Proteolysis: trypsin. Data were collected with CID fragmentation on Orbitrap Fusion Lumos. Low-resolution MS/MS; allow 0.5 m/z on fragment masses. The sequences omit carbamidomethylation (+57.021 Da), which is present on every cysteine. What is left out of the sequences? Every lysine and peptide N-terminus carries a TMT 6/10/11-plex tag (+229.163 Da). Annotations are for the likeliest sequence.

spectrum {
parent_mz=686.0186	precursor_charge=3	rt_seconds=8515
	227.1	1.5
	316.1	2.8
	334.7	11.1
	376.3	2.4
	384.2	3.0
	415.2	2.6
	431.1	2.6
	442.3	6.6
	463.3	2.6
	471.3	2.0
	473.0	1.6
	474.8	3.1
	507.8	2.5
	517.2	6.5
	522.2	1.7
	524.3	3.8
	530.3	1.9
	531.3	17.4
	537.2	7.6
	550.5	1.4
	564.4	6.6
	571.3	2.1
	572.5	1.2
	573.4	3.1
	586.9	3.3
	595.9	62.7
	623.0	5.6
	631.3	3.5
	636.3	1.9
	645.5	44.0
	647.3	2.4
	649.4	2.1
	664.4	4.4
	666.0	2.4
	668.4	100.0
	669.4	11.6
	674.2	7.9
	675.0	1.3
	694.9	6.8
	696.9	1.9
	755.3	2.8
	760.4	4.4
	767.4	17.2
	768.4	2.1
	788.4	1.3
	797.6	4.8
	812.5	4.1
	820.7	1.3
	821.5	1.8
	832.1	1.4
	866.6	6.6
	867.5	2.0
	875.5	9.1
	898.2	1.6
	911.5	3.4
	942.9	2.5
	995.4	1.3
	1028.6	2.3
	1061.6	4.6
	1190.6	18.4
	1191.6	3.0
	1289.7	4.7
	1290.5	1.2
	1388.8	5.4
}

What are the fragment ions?
y6 = 668.4 | b7++ = 595.9 | b8++ = 645.5 | b7 = 1190.6 | b6++ = 531.3 | y7 = 767.4 | y6 isotope = 669.4 | y6++ = 334.7 | b5 = 875.5 | b9++ = 694.9 | y4 = 442.3 | y8 = 866.6 | b9 = 1388.8 | b8 = 1289.7 | b6 = 1061.6 | b4 = 760.4 | b3 = 631.3 | b7-H2O++ = 586.9 | b7 isotope = 1191.6 | y7++ = 384.2 | y7 isotope = 768.4 | y5 = 571.3 | y8 isotope = 867.5 | b8 isotope = 1290.5

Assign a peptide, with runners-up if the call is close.
#1 QLCEDWEVVPEPVAR | near certain